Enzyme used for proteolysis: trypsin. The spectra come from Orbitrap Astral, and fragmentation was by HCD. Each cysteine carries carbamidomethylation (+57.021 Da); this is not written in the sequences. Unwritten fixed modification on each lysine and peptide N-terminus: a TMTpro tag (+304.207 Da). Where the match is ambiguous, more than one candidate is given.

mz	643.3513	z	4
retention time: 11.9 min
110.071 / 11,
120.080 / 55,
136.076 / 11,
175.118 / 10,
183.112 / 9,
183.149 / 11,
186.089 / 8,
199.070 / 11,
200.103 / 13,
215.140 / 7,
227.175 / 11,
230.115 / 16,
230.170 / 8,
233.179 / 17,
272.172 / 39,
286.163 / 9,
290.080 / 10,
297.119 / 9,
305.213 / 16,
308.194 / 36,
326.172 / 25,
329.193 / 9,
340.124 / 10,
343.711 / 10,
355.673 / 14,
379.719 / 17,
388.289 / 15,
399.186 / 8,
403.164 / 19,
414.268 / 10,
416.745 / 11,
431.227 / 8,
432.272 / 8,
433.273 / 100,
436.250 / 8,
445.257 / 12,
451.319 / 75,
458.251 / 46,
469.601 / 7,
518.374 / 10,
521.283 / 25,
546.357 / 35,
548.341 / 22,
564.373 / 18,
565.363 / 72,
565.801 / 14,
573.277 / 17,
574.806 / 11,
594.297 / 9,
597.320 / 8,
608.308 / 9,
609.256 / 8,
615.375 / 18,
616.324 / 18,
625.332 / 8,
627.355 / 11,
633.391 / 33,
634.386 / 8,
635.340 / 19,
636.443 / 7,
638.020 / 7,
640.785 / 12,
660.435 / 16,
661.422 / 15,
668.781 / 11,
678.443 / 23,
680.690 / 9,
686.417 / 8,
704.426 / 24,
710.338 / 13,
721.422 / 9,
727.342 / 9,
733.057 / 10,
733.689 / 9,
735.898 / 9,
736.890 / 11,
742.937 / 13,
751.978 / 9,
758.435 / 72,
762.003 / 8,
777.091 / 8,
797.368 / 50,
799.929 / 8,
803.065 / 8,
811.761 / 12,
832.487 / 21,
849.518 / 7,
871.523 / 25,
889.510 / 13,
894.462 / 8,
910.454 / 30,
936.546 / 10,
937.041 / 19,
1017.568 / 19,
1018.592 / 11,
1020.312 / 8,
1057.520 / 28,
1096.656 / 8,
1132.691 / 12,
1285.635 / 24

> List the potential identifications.
1) QLSAQGQMTQLCELINK (0.99)

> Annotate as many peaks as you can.
433.273 [b(1)], 451.319 [y(1)], 565.363 [y(2)], 546.357 [b(2)], 633.391 [b(3)], 704.426 [b(4)], 678.443 [y(3)], 548.341 [y(2)-NH3], 832.487 [b(5)], 403.164 [internal LCE], 1017.568 [b(7)], 615.375 [b(3)-H2O], 305.213 [whole tag], 660.435 [y(3)-H2O], 661.422 [y(3)-NH3], 889.510 [b(6)], 686.417 [b(4)-H2O]

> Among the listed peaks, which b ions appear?
b1, b2, b3, b4, b5, b6 and b7.

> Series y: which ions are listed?
y1, y2 and y3.

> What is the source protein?
COP9 signalosome complex subunit 3 (COPS3, Q9UNS2), residues 14 to 30.